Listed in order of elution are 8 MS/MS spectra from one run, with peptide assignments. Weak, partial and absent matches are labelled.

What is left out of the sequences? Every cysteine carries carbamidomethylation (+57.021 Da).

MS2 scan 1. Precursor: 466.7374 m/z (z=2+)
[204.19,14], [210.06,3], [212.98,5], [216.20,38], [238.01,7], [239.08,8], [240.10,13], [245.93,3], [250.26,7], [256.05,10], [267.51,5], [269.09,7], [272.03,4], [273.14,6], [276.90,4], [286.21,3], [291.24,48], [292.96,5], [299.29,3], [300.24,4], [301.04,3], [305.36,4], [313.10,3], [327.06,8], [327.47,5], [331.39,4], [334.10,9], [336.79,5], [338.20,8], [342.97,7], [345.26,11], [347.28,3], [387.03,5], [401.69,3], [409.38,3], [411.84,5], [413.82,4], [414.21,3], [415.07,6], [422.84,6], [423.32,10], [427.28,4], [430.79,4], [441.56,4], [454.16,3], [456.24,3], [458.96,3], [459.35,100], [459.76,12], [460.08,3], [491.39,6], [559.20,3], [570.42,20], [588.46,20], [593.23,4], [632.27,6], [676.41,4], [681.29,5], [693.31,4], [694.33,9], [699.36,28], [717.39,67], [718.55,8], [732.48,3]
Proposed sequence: SKEEPASGK (prob. 0.99)
Molecular formula: C38H65N11O16
Theoretical neutral mass: 931.4611 Da
Explained intensity: 57%
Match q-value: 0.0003
What each peak is:
[204.19,14] [y2], [210.06,3] [n/a], [212.98,5] [n/a], [216.20,38] [b2], [238.01,7] [n/a], [239.08,8] [n/a], [240.10,13] [n/a], [245.93,3] [n/a], [250.26,7] [n/a], [256.05,10] [n/a], [267.51,5] [n/a], [269.09,7] [n/a], [272.03,4] [n/a], [273.14,6] [n/a], [276.90,4] [n/a], [286.21,3] [n/a], [291.24,48] [y3], [292.96,5] [n/a], [299.29,3] [n/a], [300.24,4] [n/a], [301.04,3] [n/a], [305.36,4] [n/a], [313.10,3] [n/a], [327.06,8] [n/a], [327.47,5] [n/a], [331.39,4] [n/a], [334.10,9] [n/a], [336.79,5] [n/a], [338.20,8] [n/a], [342.97,7] [n/a], [345.26,11] [b3], [347.28,3] [n/a], [387.03,5] [n/a], [401.69,3] [n/a], [409.38,3] [n/a], [411.84,5] [n/a], [413.82,4] [n/a], [414.21,3] [n/a], [415.07,6] [n/a], [422.84,6] [n/a], [423.32,10] [y8²⁺], [427.28,4] [n/a], [430.79,4] [n/a], [441.56,4] [n/a], [454.16,3] [n/a], [456.24,3] [b4-H2O], [458.96,3] [n/a], [459.35,100] [y5], [459.76,12] [n/a], [460.08,3] [n/a], [491.39,6] [n/a], [559.20,3] [n/a], [570.42,20] [y6-H2O], [588.46,20] [y6], [593.23,4] [n/a], [632.27,6] [n/a], [676.41,4] [n/a], [681.29,5] [n/a], [693.31,4] [n/a], [694.33,9] [n/a], [699.36,28] [y7-H2O], [717.39,67] [y7], [718.55,8] [y7 M+1], [732.48,3] [n/a]

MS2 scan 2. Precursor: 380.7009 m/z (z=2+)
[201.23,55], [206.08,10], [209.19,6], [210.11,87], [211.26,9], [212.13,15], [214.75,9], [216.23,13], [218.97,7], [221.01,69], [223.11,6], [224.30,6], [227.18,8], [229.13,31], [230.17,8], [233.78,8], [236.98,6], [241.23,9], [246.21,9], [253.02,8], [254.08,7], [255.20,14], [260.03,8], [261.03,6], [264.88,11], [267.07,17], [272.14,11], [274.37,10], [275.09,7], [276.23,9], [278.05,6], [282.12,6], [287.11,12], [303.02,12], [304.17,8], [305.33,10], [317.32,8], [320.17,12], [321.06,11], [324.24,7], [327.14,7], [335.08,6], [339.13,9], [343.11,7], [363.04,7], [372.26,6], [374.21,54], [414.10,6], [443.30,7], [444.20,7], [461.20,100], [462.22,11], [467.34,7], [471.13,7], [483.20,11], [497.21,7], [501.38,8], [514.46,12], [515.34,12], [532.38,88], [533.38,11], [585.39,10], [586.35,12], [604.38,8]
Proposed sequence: EVASGAAR (prob. 0.99)
Molecular formula: C30H53N11O12
Theoretical neutral mass: 759.3875 Da
Explained intensity: 42%
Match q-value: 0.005
What each peak is:
[201.23,55] [a2], [206.08,10] [n/a], [209.19,6] [n/a], [210.11,87] [n/a], [211.26,9] [n/a], [212.13,15] [n/a], [214.75,9] [n/a], [216.23,13] [n/a], [218.97,7] [n/a], [221.01,69] [n/a], [223.11,6] [n/a], [224.30,6] [n/a], [227.18,8] [n/a], [229.13,31] [b2], [230.17,8] [n/a], [233.78,8] [n/a], [236.98,6] [n/a], [241.23,9] [n/a], [246.21,9] [y2], [253.02,8] [n/a], [254.08,7] [n/a], [255.20,14] [n/a], [260.03,8] [n/a], [261.03,6] [n/a], [264.88,11] [n/a], [267.07,17] [n/a], [272.14,11] [a3], [274.37,10] [n/a], [275.09,7] [n/a], [276.23,9] [n/a], [278.05,6] [n/a], [282.12,6] [b3-H2O], [287.11,12] [n/a], [303.02,12] [n/a], [304.17,8] [n/a], [305.33,10] [n/a], [317.32,8] [y3], [320.17,12] [n/a], [321.06,11] [n/a], [324.24,7] [n/a], [327.14,7] [n/a], [335.08,6] [n/a], [339.13,9] [n/a], [343.11,7] [n/a], [363.04,7] [n/a], [372.26,6] [n/a], [374.21,54] [y4], [414.10,6] [n/a], [443.30,7] [y5-H2O], [444.20,7] [n/a], [461.20,100] [y5], [462.22,11] [y5 M+1], [467.34,7] [n/a], [471.13,7] [n/a], [483.20,11] [n/a], [497.21,7] [b6-H2O], [501.38,8] [n/a], [514.46,12] [n/a], [515.34,12] [b6], [532.38,88] [y6], [533.38,11] [y6 M+1], [585.39,10] [n/a], [586.35,12] [b7], [604.38,8] [n/a]

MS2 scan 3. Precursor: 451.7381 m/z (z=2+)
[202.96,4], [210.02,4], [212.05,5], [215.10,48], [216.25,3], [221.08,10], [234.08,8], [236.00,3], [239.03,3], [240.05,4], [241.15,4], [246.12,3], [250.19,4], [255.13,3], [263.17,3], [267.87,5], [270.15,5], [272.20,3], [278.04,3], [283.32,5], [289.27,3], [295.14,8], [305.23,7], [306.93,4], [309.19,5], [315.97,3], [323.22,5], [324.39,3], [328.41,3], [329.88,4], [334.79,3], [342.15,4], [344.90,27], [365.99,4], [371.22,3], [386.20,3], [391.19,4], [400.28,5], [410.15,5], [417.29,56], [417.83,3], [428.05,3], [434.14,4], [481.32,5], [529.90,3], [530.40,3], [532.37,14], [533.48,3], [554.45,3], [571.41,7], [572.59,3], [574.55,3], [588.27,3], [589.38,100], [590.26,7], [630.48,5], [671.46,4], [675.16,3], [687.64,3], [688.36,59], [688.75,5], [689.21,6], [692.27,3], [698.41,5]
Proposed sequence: DVVGDKNR (prob. 0.98)
Molecular formula: C36H63N13O14
Theoretical neutral mass: 901.4617 Da
Explained intensity: 62%
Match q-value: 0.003
What each peak is:
[202.96,4] [n/a], [210.02,4] [n/a], [212.05,5] [n/a], [215.10,48] [b2], [216.25,3] [n/a], [221.08,10] [n/a], [234.08,8] [n/a], [236.00,3] [n/a], [239.03,3] [n/a], [240.05,4] [n/a], [241.15,4] [n/a], [246.12,3] [n/a], [250.19,4] [n/a], [255.13,3] [n/a], [263.17,3] [n/a], [267.87,5] [n/a], [270.15,5] [n/a], [272.20,3] [y2-NH3], [278.04,3] [n/a], [283.32,5] [n/a], [289.27,3] [y2], [295.14,8] [y5²⁺], [305.23,7] [n/a], [306.93,4] [n/a], [309.19,5] [n/a], [315.97,3] [n/a], [323.22,5] [n/a], [324.39,3] [n/a], [328.41,3] [n/a], [329.88,4] [n/a], [334.79,3] [n/a], [342.15,4] [n/a], [344.90,27] [y6²⁺], [365.99,4] [n/a], [371.22,3] [b4], [386.20,3] [n/a], [391.19,4] [n/a], [400.28,5] [y3-NH3], [410.15,5] [n/a], [417.29,56] [y3], [417.83,3] [n/a], [428.05,3] [n/a], [434.14,4] [n/a], [481.32,5] [n/a], [529.90,3] [n/a], [530.40,3] [n/a], [532.37,14] [y4], [533.48,3] [y4 M+1], [554.45,3] [n/a], [571.41,7] [n/a], [572.59,3] [n/a], [574.55,3] [n/a], [588.27,3] [n/a], [589.38,100] [y5], [590.26,7] [y5 M+1], [630.48,5] [n/a], [671.46,4] [n/a], [675.16,3] [n/a], [687.64,3] [n/a], [688.36,59] [y6], [688.75,5] [n/a], [689.21,6] [n/a], [692.27,3] [n/a], [698.41,5] [n/a]

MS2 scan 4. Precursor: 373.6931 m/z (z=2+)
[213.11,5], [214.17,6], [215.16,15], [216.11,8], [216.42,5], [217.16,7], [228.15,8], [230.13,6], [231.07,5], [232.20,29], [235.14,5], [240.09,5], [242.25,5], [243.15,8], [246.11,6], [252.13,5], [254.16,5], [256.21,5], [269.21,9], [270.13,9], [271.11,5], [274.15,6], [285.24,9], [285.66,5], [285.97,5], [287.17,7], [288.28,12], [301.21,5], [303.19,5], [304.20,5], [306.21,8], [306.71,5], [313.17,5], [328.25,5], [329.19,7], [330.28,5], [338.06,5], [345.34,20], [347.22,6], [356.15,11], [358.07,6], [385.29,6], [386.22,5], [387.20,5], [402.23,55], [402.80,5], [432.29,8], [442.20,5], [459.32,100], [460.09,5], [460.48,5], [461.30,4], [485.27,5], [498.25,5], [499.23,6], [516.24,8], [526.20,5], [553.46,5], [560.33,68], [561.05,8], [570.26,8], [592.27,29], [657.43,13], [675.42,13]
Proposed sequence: ADTGGLGR (prob. 0.99)
Molecular formula: C29H51N11O12
Theoretical neutral mass: 745.3719 Da
Explained intensity: 50%
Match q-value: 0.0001
What each peak is:
[213.11,5] [n/a], [214.17,6] [y2-H2O], [215.16,15] [y2-NH3], [216.11,8] [n/a], [216.42,5] [n/a], [217.16,7] [n/a], [228.15,8] [n/a], [230.13,6] [n/a], [231.07,5] [n/a], [232.20,29] [y2], [235.14,5] [n/a], [240.09,5] [n/a], [242.25,5] [n/a], [243.15,8] [n/a], [246.11,6] [n/a], [252.13,5] [n/a], [254.16,5] [n/a], [256.21,5] [n/a], [269.21,9] [n/a], [270.13,9] [b3-H2O], [271.11,5] [n/a], [274.15,6] [n/a], [285.24,9] [n/a], [285.66,5] [n/a], [285.97,5] [n/a], [287.17,7] [n/a], [288.28,12] [b3], [301.21,5] [n/a], [303.19,5] [n/a], [304.20,5] [n/a], [306.21,8] [n/a], [306.71,5] [n/a], [313.17,5] [n/a], [328.25,5] [n/a], [329.19,7] [n/a], [330.28,5] [n/a], [338.06,5] [n/a], [345.34,20] [y3], [347.22,6] [n/a], [356.15,11] [n/a], [358.07,6] [n/a], [385.29,6] [n/a], [386.22,5] [n/a], [387.20,5] [n/a], [402.23,55] [y4 or b5], [402.80,5] [n/a], [432.29,8] [n/a], [442.20,5] [n/a], [459.32,100] [y5], [460.09,5] [n/a], [460.48,5] [n/a], [461.30,4] [n/a], [485.27,5] [n/a], [498.25,5] [n/a], [499.23,6] [n/a], [516.24,8] [n/a], [526.20,5] [n/a], [553.46,5] [n/a], [560.33,68] [y6], [561.05,8] [n/a], [570.26,8] [n/a], [592.27,29] [n/a], [657.43,13] [y7-H2O], [675.42,13] [y7]

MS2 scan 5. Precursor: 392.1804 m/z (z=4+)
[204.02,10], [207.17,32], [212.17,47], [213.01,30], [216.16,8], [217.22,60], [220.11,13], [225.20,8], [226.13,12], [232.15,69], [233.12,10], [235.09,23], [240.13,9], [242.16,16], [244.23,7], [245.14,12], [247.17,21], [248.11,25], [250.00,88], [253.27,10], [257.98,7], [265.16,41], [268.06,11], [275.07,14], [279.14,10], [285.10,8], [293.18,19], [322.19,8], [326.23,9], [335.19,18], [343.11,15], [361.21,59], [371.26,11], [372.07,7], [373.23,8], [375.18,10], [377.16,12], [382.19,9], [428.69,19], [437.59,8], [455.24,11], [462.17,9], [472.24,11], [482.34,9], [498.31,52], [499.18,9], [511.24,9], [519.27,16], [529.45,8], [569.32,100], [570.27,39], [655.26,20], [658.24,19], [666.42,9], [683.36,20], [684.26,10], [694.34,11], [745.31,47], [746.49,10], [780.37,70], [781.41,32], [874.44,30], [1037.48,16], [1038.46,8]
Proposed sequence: GTLKEYESCHEGR (prob. 0.99)
Molecular formula: C64H100N20O24S
Theoretical neutral mass: 1564.6940 Da
Explained intensity: 29%
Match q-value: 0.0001
What each peak is:
[204.02,10] [n/a], [207.17,32] [n/a], [212.17,47] [n/a], [213.01,30] [n/a], [216.16,8] [n/a], [217.22,60] [n/a], [220.11,13] [n/a], [225.20,8] [n/a], [226.13,12] [n/a], [232.15,69] [y2], [233.12,10] [n/a], [235.09,23] [n/a], [240.13,9] [n/a], [242.16,16] [n/a], [244.23,7] [a3], [245.14,12] [n/a], [247.17,21] [n/a], [248.11,25] [n/a], [250.00,88] [n/a], [253.27,10] [n/a], [257.98,7] [n/a], [265.16,41] [b5²⁺], [268.06,11] [n/a], [275.07,14] [n/a], [279.14,10] [n/a], [285.10,8] [n/a], [293.18,19] [n/a], [322.19,8] [n/a], [326.23,9] [n/a], [335.19,18] [n/a], [343.11,15] [n/a], [361.21,59] [y3], [371.26,11] [n/a], [372.07,7] [n/a], [373.23,8] [y6²⁺], [375.18,10] [n/a], [377.16,12] [n/a], [382.19,9] [n/a], [428.69,19] [n/a], [437.59,8] [y7²⁺], [455.24,11] [n/a], [462.17,9] [n/a], [472.24,11] [n/a], [482.34,9] [n/a], [498.31,52] [y4], [499.18,9] [y4 M+1], [511.24,9] [n/a], [519.27,16] [y8²⁺], [529.45,8] [b5], [569.32,100] [n/a], [570.27,39] [n/a], [655.26,20] [n/a], [658.24,19] [y5], [666.42,9] [n/a], [683.36,20] [n/a], [684.26,10] [n/a], [694.34,11] [n/a], [745.31,47] [y6], [746.49,10] [y6 M+1], [780.37,70] [n/a], [781.41,32] [n/a], [874.44,30] [y7], [1037.48,16] [y8], [1038.46,8] [y8 M+1]

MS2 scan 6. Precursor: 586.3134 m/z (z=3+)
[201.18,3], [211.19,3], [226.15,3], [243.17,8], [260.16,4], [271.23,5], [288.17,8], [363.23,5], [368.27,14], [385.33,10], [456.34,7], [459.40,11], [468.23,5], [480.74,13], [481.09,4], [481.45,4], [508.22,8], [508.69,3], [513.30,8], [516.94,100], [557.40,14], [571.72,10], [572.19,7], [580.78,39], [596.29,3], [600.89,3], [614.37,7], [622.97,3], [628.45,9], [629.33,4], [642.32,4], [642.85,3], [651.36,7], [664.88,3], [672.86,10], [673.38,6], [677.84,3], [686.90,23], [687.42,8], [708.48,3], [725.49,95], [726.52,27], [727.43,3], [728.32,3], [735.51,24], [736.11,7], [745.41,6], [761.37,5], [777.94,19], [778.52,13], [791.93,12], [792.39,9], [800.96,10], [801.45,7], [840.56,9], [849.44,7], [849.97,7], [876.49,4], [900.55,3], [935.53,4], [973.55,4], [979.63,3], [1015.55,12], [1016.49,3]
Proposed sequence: RMPQTFRDPATAPLR (prob. 0.99)
Molecular formula: C76H125N25O21S
Theoretical neutral mass: 1755.9203 Da
Explained intensity: 69%
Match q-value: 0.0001
What each peak is:
[201.18,3] [n/a], [211.19,3] [n/a], [226.15,3] [n/a], [243.17,8] [n/a], [260.16,4] [a2], [271.23,5] [n/a], [288.17,8] [n/a], [363.23,5] [y7²⁺], [368.27,14] [b3-NH3 or y3-NH3], [385.33,10] [y3], [456.34,7] [y4], [459.40,11] [b7²⁺], [468.23,5] [n/a], [480.74,13] [n/a], [481.09,4] [n/a], [481.45,4] [n/a], [508.22,8] [n/a], [508.69,3] [n/a], [513.30,8] [b4], [516.94,100] [b8²⁺], [557.40,14] [y5], [571.72,10] [n/a], [572.19,7] [n/a], [580.78,39] [p-H2O³⁺], [596.29,3] [n/a], [600.89,3] [b10²⁺], [614.37,7] [b5], [622.97,3] [y11²⁺], [628.45,9] [y6], [629.33,4] [y6 M+1], [642.32,4] [n/a], [642.85,3] [n/a], [651.36,7] [b11²⁺], [664.88,3] [n/a], [672.86,10] [n/a], [673.38,6] [n/a], [677.84,3] [n/a], [686.90,23] [y12²⁺ or b12²⁺], [687.42,8] [n/a], [708.48,3] [y7-NH3], [725.49,95] [y7], [726.52,27] [y7 M+1], [727.43,3] [n/a], [728.32,3] [n/a], [735.51,24] [y13²⁺ or b13²⁺], [736.11,7] [n/a], [745.41,6] [n/a], [761.37,5] [b6], [777.94,19] [n/a], [778.52,13] [n/a], [791.93,12] [b14²⁺ or y14-H2O²⁺], [792.39,9] [n/a], [800.96,10] [y14²⁺], [801.45,7] [n/a], [840.56,9] [y8], [849.44,7] [n/a], [849.97,7] [n/a], [876.49,4] [n/a], [900.55,3] [b7-NH3], [935.53,4] [n/a], [973.55,4] [n/a], [979.63,3] [y9-NH3], [1015.55,12] [b8-NH3], [1016.49,3] [b8-NH3 M+1]

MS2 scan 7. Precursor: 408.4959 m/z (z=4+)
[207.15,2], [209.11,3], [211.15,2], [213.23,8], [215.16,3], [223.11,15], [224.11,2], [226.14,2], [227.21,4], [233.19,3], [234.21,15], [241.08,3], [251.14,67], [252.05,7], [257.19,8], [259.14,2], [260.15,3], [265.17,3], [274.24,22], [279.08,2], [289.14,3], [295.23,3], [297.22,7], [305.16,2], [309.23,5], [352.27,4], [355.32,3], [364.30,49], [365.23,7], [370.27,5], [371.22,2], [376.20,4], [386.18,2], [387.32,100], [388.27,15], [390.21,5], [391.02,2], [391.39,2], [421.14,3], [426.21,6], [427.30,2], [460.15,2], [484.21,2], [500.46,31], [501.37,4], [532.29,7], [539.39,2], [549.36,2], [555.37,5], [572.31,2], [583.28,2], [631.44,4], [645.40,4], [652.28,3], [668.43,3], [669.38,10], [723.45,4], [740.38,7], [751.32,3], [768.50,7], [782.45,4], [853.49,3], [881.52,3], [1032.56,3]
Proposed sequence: IHLPAKEENVILVR (prob. 0.99)
Molecular formula: C74H127N21O20
Theoretical neutral mass: 1629.9566 Da
Explained intensity: 67%
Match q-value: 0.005
What each peak is:
[207.15,2] [n/a], [209.11,3] [n/a], [211.15,2] [n/a], [213.23,8] [n/a], [215.16,3] [n/a], [223.11,15] [a2], [224.11,2] [n/a], [226.14,2] [n/a], [227.21,4] [n/a], [233.19,3] [b2-H2O], [234.21,15] [b2-NH3], [241.08,3] [n/a], [251.14,67] [b2], [252.05,7] [n/a], [257.19,8] [y2-NH3], [259.14,2] [n/a], [260.15,3] [n/a], [265.17,3] [n/a], [274.24,22] [y2], [279.08,2] [n/a], [289.14,3] [n/a], [295.23,3] [n/a], [297.22,7] [n/a], [305.16,2] [n/a], [309.23,5] [n/a], [352.27,4] [n/a], [355.32,3] [n/a], [364.30,49] [b3], [365.23,7] [b3 M+1], [370.27,5] [y3-NH3], [371.22,2] [n/a], [376.20,4] [n/a], [386.18,2] [n/a], [387.32,100] [y3], [388.27,15] [y3 M+1], [390.21,5] [n/a], [391.02,2] [n/a], [391.39,2] [n/a], [421.14,3] [n/a], [426.21,6] [n/a], [427.30,2] [n/a], [460.15,2] [n/a], [484.21,2] [n/a], [500.46,31] [y4], [501.37,4] [y4 M+1], [532.29,7] [b5], [539.39,2] [n/a], [549.36,2] [n/a], [555.37,5] [n/a], [572.31,2] [n/a], [583.28,2] [n/a], [631.44,4] [n/a], [645.40,4] [n/a], [652.28,3] [n/a], [668.43,3] [n/a], [669.38,10] [n/a], [723.45,4] [n/a], [740.38,7] [n/a], [751.32,3] [n/a], [768.50,7] [n/a], [782.45,4] [n/a], [853.49,3] [n/a], [881.52,3] [n/a], [1032.56,3] [b9]

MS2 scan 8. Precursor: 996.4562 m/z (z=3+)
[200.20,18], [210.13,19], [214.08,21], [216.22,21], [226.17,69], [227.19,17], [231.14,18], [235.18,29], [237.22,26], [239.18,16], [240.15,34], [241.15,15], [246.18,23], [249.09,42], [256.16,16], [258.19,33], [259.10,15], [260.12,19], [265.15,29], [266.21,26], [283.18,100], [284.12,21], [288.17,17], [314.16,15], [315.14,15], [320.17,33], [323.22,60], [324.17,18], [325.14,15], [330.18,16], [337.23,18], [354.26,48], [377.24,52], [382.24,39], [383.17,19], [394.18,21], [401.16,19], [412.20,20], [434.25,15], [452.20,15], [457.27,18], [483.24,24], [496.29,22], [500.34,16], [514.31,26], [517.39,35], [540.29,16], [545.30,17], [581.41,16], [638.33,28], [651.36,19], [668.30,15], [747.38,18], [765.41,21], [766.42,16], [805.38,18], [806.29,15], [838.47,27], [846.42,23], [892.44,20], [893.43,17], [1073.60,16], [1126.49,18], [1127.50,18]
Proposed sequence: LAPSFSFHAAGLQMAGQM(ox)PHSHQYSDR (prob. 0.65); else LAPSFSFHAAGLQM(ox)AGQMPHSHQYSDR (prob. 0.20)
These differ only in where the modification sits.
What each peak is for the first candidate:
[200.20,18] [n/a], [210.13,19] [n/a], [214.08,21] [n/a], [216.22,21] [n/a], [226.17,69] [n/a], [227.19,17] [n/a], [231.14,18] [n/a], [235.18,29] [n/a], [237.22,26] [n/a], [239.18,16] [n/a], [240.15,34] [n/a], [241.15,15] [n/a], [246.18,23] [n/a], [249.09,42] [n/a], [256.16,16] [n/a], [258.19,33] [n/a], [259.10,15] [n/a], [260.12,19] [n/a], [265.15,29] [n/a], [266.21,26] [n/a], [283.18,100] [n/a], [284.12,21] [n/a], [288.17,17] [n/a], [314.16,15] [n/a], [315.14,15] [n/a], [320.17,33] [n/a], [323.22,60] [n/a], [324.17,18] [n/a], [325.14,15] [n/a], [330.18,16] [n/a], [337.23,18] [n/a], [354.26,48] [n/a], [377.24,52] [y3], [382.24,39] [n/a], [383.17,19] [n/a], [394.18,21] [n/a], [401.16,19] [n/a], [412.20,20] [n/a], [434.25,15] [n/a], [452.20,15] [n/a], [457.27,18] [n/a], [483.24,24] [n/a], [496.29,22] [n/a], [500.34,16] [n/a], [514.31,26] [n/a], [517.39,35] [n/a], [540.29,16] [y4], [545.30,17] [n/a], [581.41,16] [n/a], [638.33,28] [n/a], [651.36,19] [y5-NH3], [668.30,15] [y5], [747.38,18] [n/a], [765.41,21] [y13²⁺ or b15²⁺], [766.42,16] [n/a], [805.38,18] [y6], [806.29,15] [n/a], [838.47,27] [n/a], [846.42,23] [n/a], [892.44,20] [y7], [893.43,17] [n/a], [1073.60,16] [n/a], [1126.49,18] [y9], [1127.50,18] [n/a]

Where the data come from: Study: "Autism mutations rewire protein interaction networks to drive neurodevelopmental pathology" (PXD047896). Origin (species): Homo sapiens. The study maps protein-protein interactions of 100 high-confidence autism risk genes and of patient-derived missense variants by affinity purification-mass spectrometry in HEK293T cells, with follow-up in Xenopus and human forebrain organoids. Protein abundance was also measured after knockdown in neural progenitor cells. Recorded for this sample: method: Orbitrap Fusion Lumos, label-free. The protease here was trypsin. The method of fragmentation was HCD. Fragment masses are of low resolution, good to about 0.5 m/z.